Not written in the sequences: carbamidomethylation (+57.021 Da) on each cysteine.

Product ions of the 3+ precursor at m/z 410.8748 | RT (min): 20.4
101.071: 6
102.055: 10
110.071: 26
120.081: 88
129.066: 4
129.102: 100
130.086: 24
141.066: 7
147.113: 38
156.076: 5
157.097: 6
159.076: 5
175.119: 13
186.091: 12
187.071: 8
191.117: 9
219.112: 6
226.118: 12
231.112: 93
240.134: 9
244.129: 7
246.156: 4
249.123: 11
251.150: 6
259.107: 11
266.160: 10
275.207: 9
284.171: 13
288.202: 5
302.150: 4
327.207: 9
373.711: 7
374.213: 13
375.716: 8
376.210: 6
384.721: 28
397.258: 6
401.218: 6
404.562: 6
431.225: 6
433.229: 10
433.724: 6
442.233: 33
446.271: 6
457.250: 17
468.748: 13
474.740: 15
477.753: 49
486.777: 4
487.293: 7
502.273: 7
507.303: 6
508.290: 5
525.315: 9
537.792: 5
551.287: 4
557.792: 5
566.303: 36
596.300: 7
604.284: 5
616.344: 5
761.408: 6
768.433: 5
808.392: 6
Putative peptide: EFADDKQLHK, probability 99%
Modified residues: none
Precursor error: -1.2 ppm
Matched intensity: 62%
Fragment ions: {"101.071": "imm. Q", "102.055": "a1+", "110.071": "imm. H", "120.081": "imm. F", "129.102": "y1-H2O+", "130.086": "y1-NH3+", "147.113": "y1+", "159.076": "AD-CO internal", "187.071": "AD internal", "191.117": "FA-CO internal", "219.112": "FA internal", "244.129": "DK internal", "249.123": "a2+", "251.150": "LH internal", "259.107": "b2-H2O+", "266.160": "y2-H2O+", "284.171": "y2+", "327.207": "y5++", "375.716": "y6-H2O++", "376.210": "y6-NH3++", "384.721": "y6++", "397.258": "y3+", "433.229": "y7-H2O++", "433.724": "y7-NH3++", "442.233": "y7++", "468.748": "y8-H2O++", "477.753": "y8++", "507.303": "y4-H2O+", "508.290": "y4-NH3+", "525.315": "y4+", "551.287": "y9++", "768.433": "y6+"}

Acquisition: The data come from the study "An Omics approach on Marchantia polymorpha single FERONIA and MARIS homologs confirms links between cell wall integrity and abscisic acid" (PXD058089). Sampled organism(s): Marchantia polymorpha. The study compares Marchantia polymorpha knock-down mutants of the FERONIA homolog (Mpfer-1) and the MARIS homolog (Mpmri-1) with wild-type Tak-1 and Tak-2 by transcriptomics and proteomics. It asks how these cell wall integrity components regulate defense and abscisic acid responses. Sample details: run type: fraction series; material: thallus with rhizoids; pooled conditions: Tak-1, Tak-2, Mpfer-1, Mpmri-1; extract: strong cation exchange fractionation; fraction: SCX fraction 8. The protease here was trypsin. The instrument was Q Exactive Plus, and the fragmentation method was HCD.